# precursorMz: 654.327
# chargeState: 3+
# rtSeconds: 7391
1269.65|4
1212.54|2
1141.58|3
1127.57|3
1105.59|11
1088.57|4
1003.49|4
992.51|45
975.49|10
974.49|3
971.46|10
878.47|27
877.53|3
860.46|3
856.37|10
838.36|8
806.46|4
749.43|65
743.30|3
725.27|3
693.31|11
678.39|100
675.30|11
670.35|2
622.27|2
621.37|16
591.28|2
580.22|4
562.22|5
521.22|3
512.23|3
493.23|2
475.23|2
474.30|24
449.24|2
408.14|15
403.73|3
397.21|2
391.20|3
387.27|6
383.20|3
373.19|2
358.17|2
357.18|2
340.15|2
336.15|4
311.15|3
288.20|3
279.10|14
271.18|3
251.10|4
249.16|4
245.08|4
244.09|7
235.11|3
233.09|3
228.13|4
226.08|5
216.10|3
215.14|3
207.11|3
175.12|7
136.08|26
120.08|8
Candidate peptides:
  YDEITAYLNEAGFSVIR 99%
Mods: none | Formula: C89H133N21O29 | Intensity explained: 86% | Protein's organism: Staphylococcus aureus | Measured neutral mass: 1959.959 Da | Stretches of unproven order: Y1-D2
Labelled peaks:
| m/z | ion |
|---|---|
| 120.08 | imm. F |
| 136.08 | imm. Y |
| 175.12 | y1 |
| 207.11 | internal AY-CO |
| 215.14 | internal IT |
| 216.10 | internal NE-CO |
| 226.08 | internal NE-H2O |
| 228.13 | internal LN |
| 235.11 | internal AY |
| 244.09 | internal NE |
| 245.08 | internal DE |
| 251.10 | a2 |
| 271.18 | y2-NH3 |
| 279.10 | b2 |
| 288.20 | y2 |
| 336.15 | internal TAY |
| 357.18 | internal LNE |
| 387.27 | y3 |
| 391.20 | internal YLN |
| 408.14 | b3 |
| 449.24 | internal ITAY |
| 474.30 | y4 |
| 493.23 | a4 |
| 521.22 | b4 |
| 621.37 | y5 |
| 622.27 | b5 |
| 670.35 | y12++ |
| 675.30 | b6-H2O |
| 678.39 | y6 |
| 693.31 | b6 |
| 749.43 | y7 |
| 838.36 | b7-H2O |
| 856.37 | b7 |
| 860.46 | y8-H2O |
| 878.47 | y8 |
| 974.49 | y9-H2O |
| 975.49 | y9-NH3 |
| 992.51 | y9 |
| 1088.57 | y10-NH3 |
| 1105.59 | y10 |
| 1212.54 | b10 |

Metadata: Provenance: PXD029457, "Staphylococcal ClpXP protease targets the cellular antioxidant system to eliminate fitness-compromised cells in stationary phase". The sample was obtained from Staphylococcus aureus. The enzyme used for digestion was trypsin. The peptides were measured on Orbitrap Fusion Lumos.